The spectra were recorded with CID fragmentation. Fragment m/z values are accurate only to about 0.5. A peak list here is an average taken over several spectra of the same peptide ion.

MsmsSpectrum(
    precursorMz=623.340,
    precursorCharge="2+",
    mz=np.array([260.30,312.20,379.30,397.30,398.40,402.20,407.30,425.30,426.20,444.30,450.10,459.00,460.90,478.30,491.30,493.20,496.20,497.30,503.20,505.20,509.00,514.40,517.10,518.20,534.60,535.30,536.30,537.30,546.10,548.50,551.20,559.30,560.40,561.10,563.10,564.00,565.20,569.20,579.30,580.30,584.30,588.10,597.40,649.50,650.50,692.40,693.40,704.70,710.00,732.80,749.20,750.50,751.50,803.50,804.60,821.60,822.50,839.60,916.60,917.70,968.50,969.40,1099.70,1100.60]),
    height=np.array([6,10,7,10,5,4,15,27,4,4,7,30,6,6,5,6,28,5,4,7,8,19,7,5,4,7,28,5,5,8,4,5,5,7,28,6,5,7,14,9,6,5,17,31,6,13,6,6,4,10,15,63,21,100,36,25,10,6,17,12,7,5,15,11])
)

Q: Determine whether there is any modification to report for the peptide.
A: Yes, the peptide bears cyclisation to pyroglutamate on E1.

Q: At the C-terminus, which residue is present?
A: Lysine (K)

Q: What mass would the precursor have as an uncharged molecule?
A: 1244.665 Da [(m/z − 1.00728) × 2].

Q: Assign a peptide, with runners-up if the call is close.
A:
* E[Glu->pyro-Glu]AELATLEFLK: 0.99

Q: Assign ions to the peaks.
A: 260.30 (y2), 536.30 (y4), 649.50 (y5), 750.50 (y6), 821.60 (y7), 312.20 (b3), 425.30 (b4), 496.20 (b5), 597.40 (b6), 839.60 (b8), 1099.70 (b10), 803.50 (y7-H2O), 916.60 (y8-H2O), 459.00 (y8-H2O 2+), 478.30 (b5-H2O), 579.30 (b6-H2O), 692.40 (b7-H2O), 968.50 (b9-H2O), 397.30 (a4), 407.30 (y3 or b4-H2O), 426.20 (b4 isotope), 497.30 (b5 isotope), 537.30 (y4 isotope), 650.50 (y5 isotope), 693.40 (b7-H2O isotope), 751.50 (y6 isotope), 804.60 (y7-H2O isotope), 822.50 (y7 isotope), 917.70 (y8-H2O isotope), 969.40 (b9-H2O isotope), 1100.60 (b10 isotope)

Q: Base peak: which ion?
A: m/z 803.50 represents y7-H2O, namely the last 7 residues (ATLEFLK), charge 1+ after loss of water.